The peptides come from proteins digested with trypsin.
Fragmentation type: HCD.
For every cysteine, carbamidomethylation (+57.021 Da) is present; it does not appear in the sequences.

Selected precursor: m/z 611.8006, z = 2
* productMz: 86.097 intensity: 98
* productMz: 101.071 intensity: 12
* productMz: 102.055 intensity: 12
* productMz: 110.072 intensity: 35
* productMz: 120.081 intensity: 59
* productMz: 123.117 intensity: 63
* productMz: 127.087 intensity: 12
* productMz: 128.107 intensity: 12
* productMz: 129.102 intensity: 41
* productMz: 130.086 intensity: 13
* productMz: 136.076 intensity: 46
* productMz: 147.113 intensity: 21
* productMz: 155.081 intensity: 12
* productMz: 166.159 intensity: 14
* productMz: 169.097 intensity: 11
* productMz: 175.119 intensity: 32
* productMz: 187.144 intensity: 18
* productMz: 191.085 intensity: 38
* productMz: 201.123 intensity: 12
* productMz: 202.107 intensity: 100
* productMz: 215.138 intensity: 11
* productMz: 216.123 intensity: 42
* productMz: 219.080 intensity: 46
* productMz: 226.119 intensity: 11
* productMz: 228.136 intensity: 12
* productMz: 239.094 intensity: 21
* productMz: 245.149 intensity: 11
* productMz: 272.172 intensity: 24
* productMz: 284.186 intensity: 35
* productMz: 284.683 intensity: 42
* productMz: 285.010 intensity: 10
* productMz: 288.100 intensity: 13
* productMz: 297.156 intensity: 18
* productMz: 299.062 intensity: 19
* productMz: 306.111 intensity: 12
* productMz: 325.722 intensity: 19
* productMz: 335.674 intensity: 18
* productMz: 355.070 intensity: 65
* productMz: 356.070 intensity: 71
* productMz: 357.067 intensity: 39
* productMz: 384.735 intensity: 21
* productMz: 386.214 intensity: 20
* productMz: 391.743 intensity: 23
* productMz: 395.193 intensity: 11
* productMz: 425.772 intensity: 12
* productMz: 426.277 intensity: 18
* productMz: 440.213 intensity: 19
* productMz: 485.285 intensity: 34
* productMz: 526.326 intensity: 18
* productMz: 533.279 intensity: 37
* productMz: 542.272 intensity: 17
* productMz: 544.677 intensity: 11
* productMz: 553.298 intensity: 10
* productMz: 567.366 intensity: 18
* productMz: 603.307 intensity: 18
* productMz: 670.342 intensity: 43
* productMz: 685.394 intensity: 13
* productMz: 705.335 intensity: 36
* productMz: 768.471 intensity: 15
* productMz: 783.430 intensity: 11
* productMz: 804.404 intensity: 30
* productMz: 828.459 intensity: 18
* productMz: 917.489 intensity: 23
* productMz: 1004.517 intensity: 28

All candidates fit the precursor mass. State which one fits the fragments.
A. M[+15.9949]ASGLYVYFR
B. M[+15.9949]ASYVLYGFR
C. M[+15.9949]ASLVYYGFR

Final answer: C, M[+15.9949]ASLVYYGFR.

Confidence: 0.99
What each peak is: 86.097 = imm. L/I; 120.081 = imm. F; 136.076 = imm. Y; 155.081 = b2-64; 175.119 = y1; 191.085 = a2; 219.080 = b2; 288.100 = b3-18; 306.111 = b3; 542.272 = y4; 705.335 = y5; 804.404 = y6; 917.489 = y7; 1004.517 = y8